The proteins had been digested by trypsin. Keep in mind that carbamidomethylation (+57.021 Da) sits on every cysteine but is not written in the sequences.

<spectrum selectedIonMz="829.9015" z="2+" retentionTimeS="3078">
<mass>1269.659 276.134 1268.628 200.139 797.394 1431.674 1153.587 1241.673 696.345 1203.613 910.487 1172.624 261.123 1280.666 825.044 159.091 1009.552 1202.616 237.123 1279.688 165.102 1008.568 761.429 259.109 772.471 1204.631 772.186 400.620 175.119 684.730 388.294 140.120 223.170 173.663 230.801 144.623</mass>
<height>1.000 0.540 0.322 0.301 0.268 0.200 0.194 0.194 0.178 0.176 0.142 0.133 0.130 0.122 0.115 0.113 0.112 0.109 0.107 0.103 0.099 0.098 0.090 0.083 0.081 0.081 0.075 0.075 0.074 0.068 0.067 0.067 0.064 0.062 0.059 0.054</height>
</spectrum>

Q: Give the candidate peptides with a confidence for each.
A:
- NLYDGWITPNFYR	confident

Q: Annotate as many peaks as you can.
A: Imm-W = 159.09, y1 = 175.12, a2 = 200.14, y5 = 696.35, y6 = 797.39, y7 = 910.49, y9 = 1153.59, y10 = 1268.63, y11 = 1431.67

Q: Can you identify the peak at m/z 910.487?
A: That's y7 at m/z 910.487, in other words the last 7 residues (ITPNFYR), charge 1+.

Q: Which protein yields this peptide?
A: Transmembrane 9 superfamily member 3 (TMN3, P40071), residues 46 to 58.